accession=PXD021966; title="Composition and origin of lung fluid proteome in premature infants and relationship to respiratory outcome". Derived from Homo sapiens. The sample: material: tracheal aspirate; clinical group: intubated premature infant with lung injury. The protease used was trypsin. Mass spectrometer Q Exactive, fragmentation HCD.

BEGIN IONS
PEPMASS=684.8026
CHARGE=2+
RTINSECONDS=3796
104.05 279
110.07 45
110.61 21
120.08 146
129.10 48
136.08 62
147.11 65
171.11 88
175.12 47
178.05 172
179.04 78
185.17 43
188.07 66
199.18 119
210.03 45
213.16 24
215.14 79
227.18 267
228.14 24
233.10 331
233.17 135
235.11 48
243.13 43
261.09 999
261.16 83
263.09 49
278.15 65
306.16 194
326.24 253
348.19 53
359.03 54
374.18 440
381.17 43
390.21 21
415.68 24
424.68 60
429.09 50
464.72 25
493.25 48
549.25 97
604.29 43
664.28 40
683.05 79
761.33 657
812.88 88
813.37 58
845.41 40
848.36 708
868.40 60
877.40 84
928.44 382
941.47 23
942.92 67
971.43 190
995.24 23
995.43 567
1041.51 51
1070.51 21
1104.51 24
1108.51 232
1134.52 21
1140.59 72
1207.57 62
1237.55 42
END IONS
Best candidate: MELFSPDQDMR
Conf.: confident
Mods: none
Mass error: +4.1 ppm
Protein: Uteroglobin (SCGB1A1, P11684)
Location: 46-56
Taxon: Homo sapiens
Neutral mass: 1367.591 Da
Cleavage: one end was not made by the enzyme
Order taken from the database: Q8-D9
Fragment assignments: 175.12 is y1 | 306.16 is y2 | 549.25 is y4 | 664.28 is y5 | 761.33 is y6 | 381.17 is y6++ | 848.36 is y7 | 424.68 is y7++ | 995.43 is y8 | 1108.51 is y9 | 1237.55 is y10 | 261.09 is b2 | 374.18 is b3 | 415.68 is y7-H2O++ | 233.10 is a2 | 215.14 is internal EL-CO | 233.17 is internal LF-CO | 235.11 is internal FS | 243.13 is internal EL | 261.16 is internal LF | 348.19 is internal LFS | 390.21 is internal ELF | 104.05 is immonium M | 120.08 is immonium F